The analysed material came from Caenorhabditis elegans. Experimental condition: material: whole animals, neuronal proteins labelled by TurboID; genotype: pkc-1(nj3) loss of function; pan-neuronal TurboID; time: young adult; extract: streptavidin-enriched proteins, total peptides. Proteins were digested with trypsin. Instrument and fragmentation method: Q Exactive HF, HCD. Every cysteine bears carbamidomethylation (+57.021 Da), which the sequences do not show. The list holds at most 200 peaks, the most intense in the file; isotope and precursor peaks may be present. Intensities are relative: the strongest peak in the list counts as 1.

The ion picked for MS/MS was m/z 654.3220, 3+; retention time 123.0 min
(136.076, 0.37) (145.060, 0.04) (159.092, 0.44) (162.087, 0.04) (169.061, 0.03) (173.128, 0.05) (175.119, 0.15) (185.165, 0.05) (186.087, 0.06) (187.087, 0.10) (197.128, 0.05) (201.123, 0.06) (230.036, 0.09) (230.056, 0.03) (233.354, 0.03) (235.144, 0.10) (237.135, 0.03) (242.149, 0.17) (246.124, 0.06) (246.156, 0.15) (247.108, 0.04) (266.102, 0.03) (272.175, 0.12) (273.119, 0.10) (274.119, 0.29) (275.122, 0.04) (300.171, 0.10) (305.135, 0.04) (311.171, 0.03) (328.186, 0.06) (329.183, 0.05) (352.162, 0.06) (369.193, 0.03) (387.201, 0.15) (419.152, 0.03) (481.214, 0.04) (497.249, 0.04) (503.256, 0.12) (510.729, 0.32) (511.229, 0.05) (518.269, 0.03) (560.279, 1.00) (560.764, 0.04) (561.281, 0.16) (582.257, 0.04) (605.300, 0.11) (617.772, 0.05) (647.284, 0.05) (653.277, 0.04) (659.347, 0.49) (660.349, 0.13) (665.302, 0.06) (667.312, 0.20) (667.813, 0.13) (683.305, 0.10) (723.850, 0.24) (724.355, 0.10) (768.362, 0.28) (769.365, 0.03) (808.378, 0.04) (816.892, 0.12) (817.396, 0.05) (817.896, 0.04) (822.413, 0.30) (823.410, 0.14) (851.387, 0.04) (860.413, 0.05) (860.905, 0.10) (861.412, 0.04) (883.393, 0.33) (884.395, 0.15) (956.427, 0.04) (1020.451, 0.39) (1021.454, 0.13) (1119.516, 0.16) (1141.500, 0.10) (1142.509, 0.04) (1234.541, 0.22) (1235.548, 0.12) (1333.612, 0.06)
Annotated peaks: 175.119 -> y1 +R | 518.269 -> y4 +TNQ | 605.300 -> y5 +S | 768.362 -> y6 +Y | 883.393 -> y7 +D | 1020.451 -> y8 +H | 510.729 -> y8 2+ | 1119.516 -> y9 +V | 1234.541 -> y10 +D | 617.772 -> y10 2+ | 1333.612 -> y11 +V | 667.312 -> y11 2+ | 723.850 -> y12 2+ +L | 816.892 -> y13 2+ +W | 860.413 -> y14 2+ +S | 242.149 -> b3 +GAL | 329.183 -> b4 +S | 808.378 -> y13-NH3 2+ | 311.171 -> b4-H2O | 497.249 -> b5-H2O | 173.128 -> internal-LS-CO | 201.123 -> internal-LS | 237.135 -> internal-VH | 246.124 -> internal-SW-CO | 272.175 -> internal-WL-CO | 274.119 -> internal-SW | 300.171 -> internal-WL | 328.186 -> internal-LVD | 352.162 -> internal-DVH | 369.193 -> internal-LSW-H2O | 387.201 -> internal-LSW | 136.076 -> immonium Y | 159.092 -> immonium W | 275.122 -> internal-SW 13C | 511.229 -> y8 2+ 13C | 667.813 -> y11 2+ 13C | 724.355 -> y12 2+ 13C | 769.365 -> y6 13C | 817.396 -> y13 2+ 13C | 817.896 -> y13 2+ 13C2 | 884.395 -> y7 13C | 1021.454 -> y8 13C | 1235.548 -> y10 13C
Candidate: GALSWLVDVHDYSTNQR, 0.99
Formula: C86H129N25O28 | Calculated monoisotopic mass: 1959.9439 Da | Mass error: +0.1 ppm | Share of listed intensity explained: 59% | Bonds covered: 12 of 16 | Source protein: Rap-GAP domain-containing protein (sipa-1, H2L2C2) | Protein positions: 622-638 | Species: Caenorhabditis elegans | Residues the ladder does not order: G1-L3, T14-Q16
Probably co-isolated: NAHSATTWSGQYVGGAEAR, charge 3, m/z 654.97; its peaks: 186.087 -> b2 | 246.156 -> y2 | 481.214 -> b5 | 503.256 -> y5 | 560.279 -> y6 | 659.347 -> y7 | 822.413 -> y8 | 956.427 -> b9 | 1141.500 -> b11